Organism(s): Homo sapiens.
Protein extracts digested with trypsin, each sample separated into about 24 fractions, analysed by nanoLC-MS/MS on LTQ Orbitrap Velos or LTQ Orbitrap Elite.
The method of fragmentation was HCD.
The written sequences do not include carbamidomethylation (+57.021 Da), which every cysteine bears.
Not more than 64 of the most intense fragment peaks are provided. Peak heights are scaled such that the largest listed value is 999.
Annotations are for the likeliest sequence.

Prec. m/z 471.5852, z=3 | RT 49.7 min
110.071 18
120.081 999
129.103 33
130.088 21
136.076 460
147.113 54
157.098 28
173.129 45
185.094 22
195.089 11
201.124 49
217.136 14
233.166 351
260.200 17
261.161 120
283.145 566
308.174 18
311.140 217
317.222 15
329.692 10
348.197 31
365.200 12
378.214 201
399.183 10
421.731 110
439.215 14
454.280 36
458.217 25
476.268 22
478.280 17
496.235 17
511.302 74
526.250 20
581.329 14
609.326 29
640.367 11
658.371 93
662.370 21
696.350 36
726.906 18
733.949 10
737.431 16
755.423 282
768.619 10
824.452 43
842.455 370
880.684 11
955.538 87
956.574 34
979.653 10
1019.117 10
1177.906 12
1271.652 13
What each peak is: 120.08 is Imm-F; 283.15 is a2; 136.08 is Imm-Y; 842.46 is y8; 233.17 is internal-FI-CO; 755.42 is y7; 311.14 is b2; 378.21 is y7++; 261.16 is internal-FI; 421.73 is y8++; 658.37 is y6; 955.54 is y9; 511.30 is y5; 147.11 is y1; 201.12 is internal-IS; 173.13 is internal-IS-CO; 824.45 is y8-H2O; 454.28 is y4; 129.10 is y1-H2O; 157.10 is internal-SP-CO; 185.09 is internal-SP; 130.09 is y1-NH3; 308.17 is internal-HGL; 110.07 is Imm-H; 478.28 is y9++; 260.20 is y2; 496.24 is internal-PFGHG; 317.22 is y3; 195.09 is internal-GH; 329.69 is y6++
Proposed peptide: FYFISPFGHGLK - confident, 99%
PTMs: none
Formula: C72H97N15O15
Backbone bonds with an ion: 10 of 11
Source protein: Septin-2 (SEPTIN2, Q15019)
Protein positions: 150-161
Species: Homo sapiens
Observed mass: 1411.734 Da